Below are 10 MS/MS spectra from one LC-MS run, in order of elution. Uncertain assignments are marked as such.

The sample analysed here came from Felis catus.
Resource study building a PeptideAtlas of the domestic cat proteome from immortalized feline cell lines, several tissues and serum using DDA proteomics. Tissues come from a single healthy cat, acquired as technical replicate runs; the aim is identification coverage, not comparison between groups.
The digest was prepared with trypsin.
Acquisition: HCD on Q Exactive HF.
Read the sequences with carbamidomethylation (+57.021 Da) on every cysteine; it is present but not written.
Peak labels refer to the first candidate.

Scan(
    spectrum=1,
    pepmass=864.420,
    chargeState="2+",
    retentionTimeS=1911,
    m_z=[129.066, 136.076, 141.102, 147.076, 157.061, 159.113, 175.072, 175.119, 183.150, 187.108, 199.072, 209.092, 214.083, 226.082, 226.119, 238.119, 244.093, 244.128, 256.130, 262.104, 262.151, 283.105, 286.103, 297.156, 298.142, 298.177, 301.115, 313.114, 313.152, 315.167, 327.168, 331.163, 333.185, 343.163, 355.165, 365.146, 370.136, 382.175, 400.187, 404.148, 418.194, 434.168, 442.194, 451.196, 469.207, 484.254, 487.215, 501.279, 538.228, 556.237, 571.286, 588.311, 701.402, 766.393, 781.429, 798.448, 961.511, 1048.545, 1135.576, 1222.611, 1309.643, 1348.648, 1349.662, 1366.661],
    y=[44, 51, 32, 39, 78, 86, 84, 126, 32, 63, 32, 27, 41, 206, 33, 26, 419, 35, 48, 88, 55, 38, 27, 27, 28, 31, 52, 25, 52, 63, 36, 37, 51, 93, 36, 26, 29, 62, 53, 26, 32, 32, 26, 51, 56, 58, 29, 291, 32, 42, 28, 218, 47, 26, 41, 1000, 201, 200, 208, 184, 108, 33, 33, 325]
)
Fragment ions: {"136.076": "imm(Y)", "147.076": "a2", "157.061": "b2-H2O", "159.113": "internal SV-CO", "175.072": "b2", "175.119": "y1", "187.108": "internal SV", "226.119": "internal SVG-H2O", "238.119": "internal SPA-H2O", "244.093": "b3-H2O", "244.128": "internal SVG", "256.130": "internal SPA", "262.104": "b3", "262.151": "y2", "298.177": "internal PIS", "327.168": "internal SPAA", "331.163": "internal SSVG", "333.185": "y3", "343.163": "b4-H2O", "400.187": "b5-H2O", "418.194": "b5", "484.254": "y5-NH3", "487.215": "b6-H2O", "501.279": "y5", "571.286": "y6-NH3", "588.311": "y6", "701.402": "y7", "781.429": "y8-NH3", "798.448": "y8", "961.511": "y9", "1048.545": "y10", "1135.576": "y11", "1222.611": "y12", "1309.643": "y13", "1348.648": "y14-H2O", "1349.662": "y14-H2O M+1", "1366.661": "y14"}
Best match: SSSVGSSSSYPISPAASR with an M+1 precursor (near certain)
Backbone bonds with an ion: 15 of 17 | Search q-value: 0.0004 | Protein: Plectin (PYGM, A0ABI7VTX6) | Protein positions: 4633-4650 | Residues the ladder does not order: P14-A15

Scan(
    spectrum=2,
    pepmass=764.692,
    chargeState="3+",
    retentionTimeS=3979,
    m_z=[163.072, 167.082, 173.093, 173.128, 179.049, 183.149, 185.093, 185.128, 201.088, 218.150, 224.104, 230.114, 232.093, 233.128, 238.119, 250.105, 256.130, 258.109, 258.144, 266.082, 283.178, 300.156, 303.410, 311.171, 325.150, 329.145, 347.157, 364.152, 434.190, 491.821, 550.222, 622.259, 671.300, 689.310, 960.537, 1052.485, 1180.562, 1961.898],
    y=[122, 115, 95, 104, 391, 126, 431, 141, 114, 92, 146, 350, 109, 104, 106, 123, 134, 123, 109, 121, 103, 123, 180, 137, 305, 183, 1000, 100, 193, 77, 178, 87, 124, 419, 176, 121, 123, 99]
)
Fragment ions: {"163.072": "y2", "185.128": "b2", "230.114": "internal AAS", "232.093": "y3-H2O", "238.119": "internal PGT-H2O", "250.105": "y3", "256.130": "internal PGT", "300.156": "b3", "311.171": "internal GPGV", "329.145": "y4-H2O", "347.157": "y4", "364.152": "internal YEA", "434.190": "y5", "671.300": "y8-H2O", "689.310": "y8"}
Best match: IADYEAASAGPGVAAEQPGTSPSGS with an M+2 precursor (very likely)
Backbone bonds with an ion: 7 of 24 | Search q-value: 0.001 | Residues the ladder does not order: I1-A2, Y4-Q17, P18-T20, G24-S25

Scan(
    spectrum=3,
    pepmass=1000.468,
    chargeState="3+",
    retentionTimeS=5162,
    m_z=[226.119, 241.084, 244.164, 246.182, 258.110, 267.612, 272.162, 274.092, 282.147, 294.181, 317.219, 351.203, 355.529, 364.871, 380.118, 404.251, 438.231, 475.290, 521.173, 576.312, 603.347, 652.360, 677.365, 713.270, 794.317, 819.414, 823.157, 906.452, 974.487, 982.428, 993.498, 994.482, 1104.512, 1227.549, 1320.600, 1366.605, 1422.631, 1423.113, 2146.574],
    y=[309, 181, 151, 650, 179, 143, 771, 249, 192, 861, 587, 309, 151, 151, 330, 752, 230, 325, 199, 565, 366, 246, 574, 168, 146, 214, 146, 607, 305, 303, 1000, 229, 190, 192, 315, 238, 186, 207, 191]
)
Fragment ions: {"226.119": "internal PQ", "244.164": "a3", "246.182": "y2", "258.110": "internal EQ", "272.162": "b3", "282.147": "internal SPP", "294.181": "internal PPV", "317.219": "y3", "351.203": "internal PPVG", "404.251": "y4", "438.231": "b5-H2O", "475.290": "y5", "576.312": "internal PPVGPQ", "603.347": "y6", "652.360": "b7", "819.414": "y8", "906.452": "y9", "982.428": "y19(2+)", "993.498": "y10", "1104.512": "y11-NH3", "1320.600": "y26(2+)"}
Best match: TVASPPVGPQTPAEGEN[Deamidated]DEQSSTDQASAVK with an M+1 precursor (toss-up); TVASPPVGPQTPAEGENDEQ[Deamidated]SSTDQASAVK with an M+1 precursor (toss-up)
Protein: UBR-type domain-containing protein (UBR4, A0ABI7ZK53) | Protein positions: 305-334

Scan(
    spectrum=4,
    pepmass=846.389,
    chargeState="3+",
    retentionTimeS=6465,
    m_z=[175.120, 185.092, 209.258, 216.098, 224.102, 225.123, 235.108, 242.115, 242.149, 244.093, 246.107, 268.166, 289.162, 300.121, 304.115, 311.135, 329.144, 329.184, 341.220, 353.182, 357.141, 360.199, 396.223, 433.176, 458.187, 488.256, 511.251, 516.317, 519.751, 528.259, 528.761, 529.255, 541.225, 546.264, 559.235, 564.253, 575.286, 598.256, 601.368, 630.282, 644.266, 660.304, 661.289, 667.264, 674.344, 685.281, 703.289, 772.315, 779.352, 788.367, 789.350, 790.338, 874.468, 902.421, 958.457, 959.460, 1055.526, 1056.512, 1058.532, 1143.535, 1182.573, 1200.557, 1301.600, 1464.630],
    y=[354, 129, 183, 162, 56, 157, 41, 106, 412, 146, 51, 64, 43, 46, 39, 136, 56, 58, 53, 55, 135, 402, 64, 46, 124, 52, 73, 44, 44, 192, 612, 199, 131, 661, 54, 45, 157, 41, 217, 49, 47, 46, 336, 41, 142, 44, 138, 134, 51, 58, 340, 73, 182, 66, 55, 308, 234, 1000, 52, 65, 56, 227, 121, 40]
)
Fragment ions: {"175.120": "y1", "185.092": "internal SP", "216.098": "internal QS", "224.102": "internal PSG-H2O", "225.123": "b2-NH3", "235.108": "internal FS", "242.115": "internal PSG", "242.149": "b2", "244.093": "internal QN[Deamidated]", "246.107": "internal TGS", "268.166": "internal PGL", "304.115": "internal STD", "329.144": "internal SPSG", "329.184": "b3", "360.199": "y3", "396.223": "internal PGLQ", "458.187": "internal PSGSE", "511.251": "internal PGLQN[Deamidated]", "519.751": "y10-H2O(2+)", "528.259": "y5-H2O", "528.761": "y10(2+)", "546.264": "y5", "559.235": "internal PSGSET", "644.266": "y6-NH3", "661.289": "y6", "772.315": "y7-NH3", "779.352": "b7", "789.350": "y7", "902.421": "y8", "959.460": "y9", "1056.512": "y10", "1143.535": "y11", "1182.573": "y12-H2O", "1200.557": "y12", "1301.600": "y13", "1464.630": "b15-NH3"}
Best match: LQSTDFSPSGSETGSPGLQN[Deamidated]GEGQR (near certain)
Backbone bonds with an ion: 14 of 24 | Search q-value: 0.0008 | Protein: HP domain-containing protein (DMTN, A0ABI7Z725) | Protein positions: 301-325 | Residues the ladder does not order: L1-Q2, T4-S7, P8-E12, G21-E22, G23-Q24

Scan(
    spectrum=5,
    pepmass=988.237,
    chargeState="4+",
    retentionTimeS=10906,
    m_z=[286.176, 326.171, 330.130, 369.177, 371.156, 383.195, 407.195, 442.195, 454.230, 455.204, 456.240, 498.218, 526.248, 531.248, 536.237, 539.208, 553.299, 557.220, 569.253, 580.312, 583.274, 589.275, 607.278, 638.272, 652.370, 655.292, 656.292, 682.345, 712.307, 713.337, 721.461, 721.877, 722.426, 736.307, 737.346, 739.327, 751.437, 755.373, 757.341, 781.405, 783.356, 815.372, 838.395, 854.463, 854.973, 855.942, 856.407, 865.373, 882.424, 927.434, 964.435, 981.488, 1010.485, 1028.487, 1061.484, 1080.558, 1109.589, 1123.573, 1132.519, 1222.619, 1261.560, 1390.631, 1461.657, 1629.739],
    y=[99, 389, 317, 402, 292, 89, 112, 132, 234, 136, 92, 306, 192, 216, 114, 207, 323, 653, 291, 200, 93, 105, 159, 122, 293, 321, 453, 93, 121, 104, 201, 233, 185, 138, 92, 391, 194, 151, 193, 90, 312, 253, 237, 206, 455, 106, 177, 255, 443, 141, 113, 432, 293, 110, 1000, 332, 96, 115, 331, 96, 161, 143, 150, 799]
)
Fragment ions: {"286.176": "internal ATL", "326.171": "internal EPV", "330.130": "b3", "369.177": "internal PAAE", "371.156": "internal PGTD", "383.195": "internal PVEG", "407.195": "y3", "442.195": "internal PGTDA", "454.230": "internal PVEGA", "498.218": "internal PAAEE", "526.248": "b5", "531.248": "y9(2+)", "536.237": "y4", "553.299": "internal PVEGAV", "557.220": "internal PGTDAD", "569.253": "internal PAAEEA", "589.275": "y5-H2O", "607.278": "y5", "655.292": "b6", "656.292": "b6 M+1", "712.307": "b7", "736.307": "y6", "783.356": "b8", "815.372": "y15(2+)", "865.373": "y7", "882.424": "b9", "964.435": "y8", "981.488": "b10", "1061.484": "y9", "1080.558": "b11", "1132.519": "y10", "1261.560": "y11", "1390.631": "y12", "1461.657": "y13", "1629.739": "y15"}
Best match: AEEPVEGAVVVPGTDADVTVATLVPAAEEAPVEEAEMEK with an M+1 precursor (near certain)
Backbone bonds with an ion: 20 of 38 | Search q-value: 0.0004 | Protein: Amphiphysin (AMPH, A0ABI7X3D8) | Protein positions: 1034-1072 | Residues the ladder does not order: A1-E3, P4-V5, P12-V24, P25-A26, M37-K39

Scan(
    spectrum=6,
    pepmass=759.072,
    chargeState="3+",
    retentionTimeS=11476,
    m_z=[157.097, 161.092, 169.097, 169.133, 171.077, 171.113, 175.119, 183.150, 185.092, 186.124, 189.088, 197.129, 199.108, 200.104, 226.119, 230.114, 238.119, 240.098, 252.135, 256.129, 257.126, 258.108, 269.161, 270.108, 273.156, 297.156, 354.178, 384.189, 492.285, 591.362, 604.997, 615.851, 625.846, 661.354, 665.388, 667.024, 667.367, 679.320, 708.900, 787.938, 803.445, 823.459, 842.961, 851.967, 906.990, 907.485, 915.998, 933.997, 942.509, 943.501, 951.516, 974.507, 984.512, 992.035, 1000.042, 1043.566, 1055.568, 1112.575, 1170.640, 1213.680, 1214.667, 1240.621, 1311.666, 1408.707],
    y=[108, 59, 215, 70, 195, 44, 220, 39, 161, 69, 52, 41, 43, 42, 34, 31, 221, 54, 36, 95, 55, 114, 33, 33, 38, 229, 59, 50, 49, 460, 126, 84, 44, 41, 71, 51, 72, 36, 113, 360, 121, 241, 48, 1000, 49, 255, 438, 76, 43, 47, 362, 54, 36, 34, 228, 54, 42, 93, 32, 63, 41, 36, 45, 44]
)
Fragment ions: {"157.097": "internal SP-CO", "161.092": "a2", "169.097": "internal PA", "171.077": "b2-H2O", "171.113": "internal LG", "175.119": "y1", "185.092": "internal SP", "189.088": "b2", "200.104": "internal AQ", "230.114": "internal AGT", "238.119": "internal SPA-H2O", "256.129": "internal SPA", "257.126": "internal AQG", "258.108": "b3-H2O", "297.156": "internal PAQ", "354.178": "internal PAQG", "384.189": "internal SPAQ", "591.362": "y5", "615.851": "y11(2+)", "665.388": "y12(2+)", "708.900": "y13(2+)", "787.938": "y15(2+)", "803.445": "y7", "823.459": "y16(2+)", "842.961": "y17-H2O(2+)", "851.967": "y17(2+)", "906.990": "y18-H2O(2+)", "907.485": "y18-NH3(2+)", "915.998": "y18(2+)", "942.509": "y8-NH3", "951.516": "y19(2+)", "1000.042": "y20(2+)", "1043.566": "y21(2+)", "1213.680": "y11-NH3"}
Best match: TSSPAQGAGTSVSALRPDLGFVR with an M+1 precursor (near certain)
Backbone bonds with an ion: 13 of 22 | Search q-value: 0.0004 | Protein: Plasmolipin (PLLP, A0ABI7VYJ0) | Protein positions: 12-34 | Residues the ladder does not order: T1-S2, G9-T10, S13-R16, P17-D18, L19-V22

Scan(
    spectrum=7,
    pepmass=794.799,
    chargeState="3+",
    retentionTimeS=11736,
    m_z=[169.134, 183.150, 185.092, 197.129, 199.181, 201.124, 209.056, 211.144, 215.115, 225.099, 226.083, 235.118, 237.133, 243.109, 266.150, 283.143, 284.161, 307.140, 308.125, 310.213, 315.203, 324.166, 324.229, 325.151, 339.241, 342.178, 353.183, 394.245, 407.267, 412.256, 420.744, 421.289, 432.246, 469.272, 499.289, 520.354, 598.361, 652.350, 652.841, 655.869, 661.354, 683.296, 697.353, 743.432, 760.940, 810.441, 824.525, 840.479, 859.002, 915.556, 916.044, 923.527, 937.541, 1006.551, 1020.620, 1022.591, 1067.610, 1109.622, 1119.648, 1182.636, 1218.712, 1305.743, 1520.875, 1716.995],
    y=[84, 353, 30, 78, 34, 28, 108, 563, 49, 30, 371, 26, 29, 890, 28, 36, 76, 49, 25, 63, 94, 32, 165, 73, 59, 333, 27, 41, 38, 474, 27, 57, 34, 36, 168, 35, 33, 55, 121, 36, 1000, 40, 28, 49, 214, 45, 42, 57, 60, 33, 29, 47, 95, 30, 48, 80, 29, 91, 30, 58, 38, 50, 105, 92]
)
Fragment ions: {"169.134": "internal VP-CO", "183.150": "internal PI-CO", "185.092": "internal SP", "197.129": "internal VP", "201.124": "y2-NH3", "211.144": "internal PI", "215.115": "a2", "225.099": "b2-H2O", "226.083": "b2-NH3", "243.109": "b2", "266.150": "internal PPA", "284.161": "internal VSP", "310.213": "internal VPI", "315.203": "y3", "324.166": "b3-H2O", "324.229": "internal PII", "325.151": "b3-NH3", "339.241": "internal PLK", "342.178": "b3", "353.183": "internal SPPA", "394.245": "y4-H2O", "407.267": "internal IPVP", "412.256": "y4", "499.289": "y5", "520.354": "internal PIIPV", "598.361": "y6", "655.869": "y12(2+)", "697.353": "internal PLKDQD", "760.940": "y14(2+)", "824.525": "y8", "859.002": "y16(2+)", "1020.620": "y19(2+)", "1067.610": "y10", "1109.622": "b21-NH3(2+)", "1182.636": "y11", "1520.875": "y14", "1716.995": "y16"}
Best match: NQVPIIPVPLKDQDLLVSPPAK with an M+1 precursor (near certain)
Backbone bonds with an ion: 12 of 21 | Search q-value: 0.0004 | Protein: Microtubule associated protein 6 (MAP6, A0ABI7ZTN6) | Protein positions: 705-726 | Residues the ladder does not order: N1-Q2, P4-I6, P7-V8, P9-L10, Q13-D14, P20-K22

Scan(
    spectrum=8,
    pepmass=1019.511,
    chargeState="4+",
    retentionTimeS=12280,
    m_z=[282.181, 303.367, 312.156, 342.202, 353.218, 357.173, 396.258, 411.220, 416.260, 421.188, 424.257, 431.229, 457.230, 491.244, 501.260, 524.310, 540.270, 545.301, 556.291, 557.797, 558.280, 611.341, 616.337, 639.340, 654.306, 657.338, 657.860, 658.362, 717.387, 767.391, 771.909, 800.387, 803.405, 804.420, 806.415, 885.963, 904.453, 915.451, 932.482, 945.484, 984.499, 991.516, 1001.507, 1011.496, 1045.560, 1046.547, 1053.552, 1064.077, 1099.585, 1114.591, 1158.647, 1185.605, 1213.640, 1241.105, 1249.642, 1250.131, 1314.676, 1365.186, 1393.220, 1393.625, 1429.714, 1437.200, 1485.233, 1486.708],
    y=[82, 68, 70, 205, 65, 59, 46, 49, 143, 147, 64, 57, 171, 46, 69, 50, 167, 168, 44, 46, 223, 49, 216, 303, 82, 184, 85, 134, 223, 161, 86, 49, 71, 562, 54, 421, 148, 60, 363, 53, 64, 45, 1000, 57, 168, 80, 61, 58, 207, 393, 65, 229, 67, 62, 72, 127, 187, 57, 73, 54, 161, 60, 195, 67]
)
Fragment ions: {"282.181": "internal PLA", "353.218": "internal PLAA", "416.260": "y3", "421.188": "b3", "424.257": "internal PLAAA", "545.301": "y4", "616.337": "y5", "717.387": "y6", "803.405": "b7", "804.420": "y7", "915.451": "y8-NH3", "932.482": "y8", "945.484": "b9", "1045.560": "y9", "1064.077": "y19(2+)", "1099.585": "y20(2+)", "1158.647": "y10", "1185.605": "y22(2+)", "1249.642": "y23(2+)", "1393.220": "y26(2+)", "1393.625": "b27-NH3(2+)", "1485.233": "y28(2+)"}
Best match: FLCTPLAAACPSGTEQGDAAAGEREELLLLQSTAEQLR with an M+1 precursor (very likely); FLCTPLAAACPSGTEQ[Deamidated]GDAAAGEREELLLLQSTAEQLR (long shot)
Backbone bonds with an ion: 17 of 37 | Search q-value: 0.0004 | Protein: Pentraxin (PTX) domain-containing protein (NPTXR, A0ABI8A8V2) | Protein positions: 91-128 | Residues the ladder does not order: F1-C3, T4-A7, P11-S12, G13-E15, G17-D18, A20-L28, Q36-R38

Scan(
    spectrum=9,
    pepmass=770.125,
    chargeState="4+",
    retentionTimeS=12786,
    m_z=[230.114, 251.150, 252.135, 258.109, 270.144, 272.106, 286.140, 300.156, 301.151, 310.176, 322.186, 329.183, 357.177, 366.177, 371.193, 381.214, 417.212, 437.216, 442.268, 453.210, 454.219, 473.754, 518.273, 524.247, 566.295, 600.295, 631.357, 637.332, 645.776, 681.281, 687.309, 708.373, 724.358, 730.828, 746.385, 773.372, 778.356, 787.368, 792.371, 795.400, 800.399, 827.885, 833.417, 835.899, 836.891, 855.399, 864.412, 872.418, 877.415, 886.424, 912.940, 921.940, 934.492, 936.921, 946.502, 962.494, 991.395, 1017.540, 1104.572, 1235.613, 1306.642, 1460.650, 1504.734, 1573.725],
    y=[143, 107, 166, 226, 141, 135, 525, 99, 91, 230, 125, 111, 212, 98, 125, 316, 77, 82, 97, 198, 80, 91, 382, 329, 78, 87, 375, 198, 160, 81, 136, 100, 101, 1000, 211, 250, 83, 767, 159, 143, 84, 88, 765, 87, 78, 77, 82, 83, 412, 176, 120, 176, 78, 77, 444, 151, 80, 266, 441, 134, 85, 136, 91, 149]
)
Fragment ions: no assignments
Best match: no confident match

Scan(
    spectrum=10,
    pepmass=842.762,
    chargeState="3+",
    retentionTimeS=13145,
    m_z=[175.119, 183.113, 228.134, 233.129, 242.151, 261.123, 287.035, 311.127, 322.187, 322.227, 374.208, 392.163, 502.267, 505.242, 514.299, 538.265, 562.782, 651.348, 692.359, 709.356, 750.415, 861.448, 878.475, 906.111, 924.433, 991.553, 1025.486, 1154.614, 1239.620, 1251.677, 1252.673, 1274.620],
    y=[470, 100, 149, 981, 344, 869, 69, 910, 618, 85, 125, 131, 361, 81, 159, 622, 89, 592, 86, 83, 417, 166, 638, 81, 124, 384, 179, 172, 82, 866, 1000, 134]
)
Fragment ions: {"175.119": "y1", "228.134": "internal LN", "242.151": "internal LQ", "261.123": "y4-NH3(2+)", "322.187": "y2", "374.208": "internal PYL", "392.163": "internal MPY", "502.267": "internal PYLQ", "538.265": "y4", "651.348": "y5", "709.356": "b8-NH3", "750.415": "y6", "861.448": "y7-NH3", "878.475": "y7", "924.433": "b10-H2O", "991.553": "y8", "1025.486": "b11-H2O", "1154.614": "y9", "1251.677": "y10", "1252.673": "y10 M+1"}
Best match: GPGSSLNLESTVMPYLQVLSEFR with an M+2 precursor (likely); GPGSSLN[Deamidated]LESTVMPYLQVLSEFR with an M+1 precursor (long shot)
Protein: Cysteine--tRNA ligase, cytoplasmic (CARS1, A0ABI7W6C8) | Protein positions: 656-678